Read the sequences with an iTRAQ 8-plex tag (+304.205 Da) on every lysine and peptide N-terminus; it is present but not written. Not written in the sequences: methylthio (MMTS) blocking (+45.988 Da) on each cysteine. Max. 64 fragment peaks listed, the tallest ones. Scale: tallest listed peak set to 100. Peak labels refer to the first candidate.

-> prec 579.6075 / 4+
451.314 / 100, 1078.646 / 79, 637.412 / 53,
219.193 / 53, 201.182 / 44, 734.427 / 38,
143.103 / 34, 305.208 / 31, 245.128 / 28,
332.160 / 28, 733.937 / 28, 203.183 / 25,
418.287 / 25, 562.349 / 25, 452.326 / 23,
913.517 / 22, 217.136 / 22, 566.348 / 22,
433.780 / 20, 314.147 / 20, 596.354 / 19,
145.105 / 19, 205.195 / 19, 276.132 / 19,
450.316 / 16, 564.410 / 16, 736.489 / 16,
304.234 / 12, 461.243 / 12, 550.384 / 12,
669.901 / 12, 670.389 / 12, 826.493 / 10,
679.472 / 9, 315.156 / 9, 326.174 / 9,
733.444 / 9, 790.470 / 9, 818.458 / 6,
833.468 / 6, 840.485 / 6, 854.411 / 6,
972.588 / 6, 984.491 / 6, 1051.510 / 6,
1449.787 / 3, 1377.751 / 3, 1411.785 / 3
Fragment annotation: 451.314 = y_1+ | 550.384 = y_2+ | 637.412 = y_3+ | 736.489 = y_4+ | 433.780 = b_2++ | 1078.646 = b_4+ | 596.354 = b_5++ | 669.901 = b_6++ | 733.937 = b_7++ | 790.470 = b_8++
First choice: EKPDIFQLVSVK [almost certain]
Modifications: only the fixed ones; Calculated monoisotopic mass: 2314.4028 Da; Share of listed intensity explained: 34%; Bonds covered: 9 of 11; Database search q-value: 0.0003; Protein's organism: Homo sapiens; Order not shown by the fragments: E1-K2, P3-D4

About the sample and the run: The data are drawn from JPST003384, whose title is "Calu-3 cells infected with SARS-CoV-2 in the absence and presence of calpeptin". The sample was sourced from Homo sapiens. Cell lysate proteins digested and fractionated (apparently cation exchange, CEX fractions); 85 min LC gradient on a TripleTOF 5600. Protease used: trypsin. Measurements were performed with TripleTOF 5600 as the instrument.